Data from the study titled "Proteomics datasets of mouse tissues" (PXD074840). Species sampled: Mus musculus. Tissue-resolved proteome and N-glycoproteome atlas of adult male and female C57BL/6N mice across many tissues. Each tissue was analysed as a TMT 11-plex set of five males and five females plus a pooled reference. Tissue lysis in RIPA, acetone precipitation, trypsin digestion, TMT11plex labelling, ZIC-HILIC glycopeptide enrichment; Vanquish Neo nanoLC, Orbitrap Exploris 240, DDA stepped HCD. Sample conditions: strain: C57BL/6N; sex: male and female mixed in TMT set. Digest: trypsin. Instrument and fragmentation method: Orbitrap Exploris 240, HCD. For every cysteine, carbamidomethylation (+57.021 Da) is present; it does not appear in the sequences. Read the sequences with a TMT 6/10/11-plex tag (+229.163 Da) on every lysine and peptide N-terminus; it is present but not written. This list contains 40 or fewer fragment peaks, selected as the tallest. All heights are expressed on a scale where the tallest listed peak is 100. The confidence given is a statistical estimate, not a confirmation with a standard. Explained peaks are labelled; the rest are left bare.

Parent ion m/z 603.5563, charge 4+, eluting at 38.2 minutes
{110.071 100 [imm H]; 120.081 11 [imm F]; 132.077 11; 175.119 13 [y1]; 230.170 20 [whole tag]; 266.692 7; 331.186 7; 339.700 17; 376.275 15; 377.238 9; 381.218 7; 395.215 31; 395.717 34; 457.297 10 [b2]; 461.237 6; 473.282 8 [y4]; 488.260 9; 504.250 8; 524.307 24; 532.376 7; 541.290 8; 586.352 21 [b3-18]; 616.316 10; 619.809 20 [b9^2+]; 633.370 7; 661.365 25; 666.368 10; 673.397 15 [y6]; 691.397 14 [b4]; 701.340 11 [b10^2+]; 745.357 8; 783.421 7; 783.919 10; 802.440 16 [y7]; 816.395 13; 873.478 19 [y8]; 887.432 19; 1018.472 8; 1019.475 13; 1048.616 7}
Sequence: LNFSHGSHEYHAESIANIR
Assignment confidence: 99%
PTMs: only the fixed ones | Molecular formula: C103[13C]4H160N31[15N]O32 | Theoretical neutral mass: 2410.1981 Da | Matched intensity: 45% | Bonds covered: 9 of 18 | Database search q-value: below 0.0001 | Protein match: Pyruvate kinase PKLR (Pklr, P53657) | Position in protein: 117-135 | Organism: Mus musculus | Measured neutral mass: 2410.196 Da
Another precursor seems to contribute: FFHQMAAEQGQAGR (3+), giving y5 488.260, b2 524.307, y6 616.316, b3 661.365, y7 745.357, y8 816.395, y9 887.432, y10 1018.472